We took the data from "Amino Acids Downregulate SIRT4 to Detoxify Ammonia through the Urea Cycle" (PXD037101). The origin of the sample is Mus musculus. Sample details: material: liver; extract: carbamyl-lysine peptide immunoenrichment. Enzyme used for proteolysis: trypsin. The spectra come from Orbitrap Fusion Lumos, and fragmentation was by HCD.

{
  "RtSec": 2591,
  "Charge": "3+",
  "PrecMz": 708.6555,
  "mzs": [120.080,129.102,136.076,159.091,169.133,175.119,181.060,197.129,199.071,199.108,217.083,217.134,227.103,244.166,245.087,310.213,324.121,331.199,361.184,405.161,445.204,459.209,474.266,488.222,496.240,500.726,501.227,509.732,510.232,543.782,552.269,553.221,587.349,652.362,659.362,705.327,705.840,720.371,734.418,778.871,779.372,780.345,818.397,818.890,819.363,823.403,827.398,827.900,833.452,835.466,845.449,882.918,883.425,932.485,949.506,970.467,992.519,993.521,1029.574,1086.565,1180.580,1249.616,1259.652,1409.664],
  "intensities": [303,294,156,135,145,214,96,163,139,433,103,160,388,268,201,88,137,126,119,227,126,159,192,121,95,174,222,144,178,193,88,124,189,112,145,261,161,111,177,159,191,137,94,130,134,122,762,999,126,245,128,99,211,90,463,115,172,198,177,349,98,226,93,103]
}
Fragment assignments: 175.12 y1 +R, 361.18 y3 +AD, 474.27 y4 +L, 587.35 y5 +L, 734.42 y6 +F, 835.47 y7 +T, 949.51 y8 +N, 1086.57 y9 +H, 543.78 y9^2, 1249.62 y10 +Y, 1409.66 y11 +C(cam), 705.33 y11^2, 778.87 y12^2 +F, 827.40 y13^2 +P, 932.49 y8-NH3, 818.40 y13-H2O^2, 818.89 y13-NH3^2, 882.92 y14-H2O^2, 324.12 b3-H2O, 217.08 a2, 405.16 int(PFC(cam)), 120.08 Imm-F, 136.08 Imm-Y, 779.37 y12^2 13C, 827.90 y13^2 13C
Assignment: EDPEPFC(cam)YHNTFLLADR
P(correct): 99%
PTMs: carbamidomethylation on C7
Chemical formula: C95H134N24O30S
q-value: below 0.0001
Protein match: Secernin-2 (Scrn2, Q8VCA8)
Protein positions: 150-166
Neutral mass: 2122.945 Da
Residues whose order the peaks leave open: E1-E4, A15-D16